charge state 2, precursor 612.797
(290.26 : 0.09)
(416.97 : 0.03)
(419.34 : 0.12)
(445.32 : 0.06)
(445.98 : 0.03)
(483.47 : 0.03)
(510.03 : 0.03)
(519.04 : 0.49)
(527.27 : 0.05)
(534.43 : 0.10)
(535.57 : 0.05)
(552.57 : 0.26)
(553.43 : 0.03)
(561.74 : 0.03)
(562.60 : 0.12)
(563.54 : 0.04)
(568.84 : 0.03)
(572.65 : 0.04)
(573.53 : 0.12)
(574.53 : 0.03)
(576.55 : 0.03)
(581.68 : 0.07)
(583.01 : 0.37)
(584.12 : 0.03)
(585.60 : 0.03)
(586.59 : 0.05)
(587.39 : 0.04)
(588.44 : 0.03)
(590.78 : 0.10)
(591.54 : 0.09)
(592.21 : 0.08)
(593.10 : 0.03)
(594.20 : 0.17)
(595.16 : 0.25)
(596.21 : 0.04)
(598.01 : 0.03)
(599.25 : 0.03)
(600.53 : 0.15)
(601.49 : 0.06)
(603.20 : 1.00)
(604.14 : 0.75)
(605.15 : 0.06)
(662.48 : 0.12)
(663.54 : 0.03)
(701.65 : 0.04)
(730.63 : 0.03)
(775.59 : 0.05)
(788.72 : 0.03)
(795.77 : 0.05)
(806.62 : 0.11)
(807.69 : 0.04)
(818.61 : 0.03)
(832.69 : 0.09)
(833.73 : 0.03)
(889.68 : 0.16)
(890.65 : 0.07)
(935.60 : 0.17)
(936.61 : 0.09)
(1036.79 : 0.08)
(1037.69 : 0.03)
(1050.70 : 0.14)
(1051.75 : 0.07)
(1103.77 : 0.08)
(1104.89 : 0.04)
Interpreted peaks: y_2 = 290.26, y_3 = 419.34, y_4 = 534.43, y_5 = 662.48, y_6 = 775.59, y_7 = 832.69, y_7++ = 416.97, y_8 = 889.68, y_9 = 1036.79, y_9++ = 519.04, y_10++ = 562.60, b_8 = 806.62, b_9 = 935.60, b_10 = 1050.70, b_8 isotope = 807.69, y_7 isotope = 833.73, y_8 isotope = 890.65, b_9 isotope = 936.61, y_9 isotope = 1037.69, b_10 isotope = 1051.75
Candidate peptides:
  TSFGGLKDEDR, confident, 99%
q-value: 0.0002
Observed mass: 1223.579 Da

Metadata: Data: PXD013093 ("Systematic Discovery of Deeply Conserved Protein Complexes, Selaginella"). In terms of species, the sample is from Selaginella moellendorffii. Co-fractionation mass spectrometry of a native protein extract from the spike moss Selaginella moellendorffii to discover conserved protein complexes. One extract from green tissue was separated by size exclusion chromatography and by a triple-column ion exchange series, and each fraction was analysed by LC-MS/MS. Sample conditions: run type: fraction series; material: green tissue; extract: native protein extract, size exclusion chromatography; fraction: SEC fraction 04. The proteins underwent trypsin digestion. For these measurements the instrument was Orbitrap Fusion Lumos. Expect fragment mass errors of up to 0.5 m/z.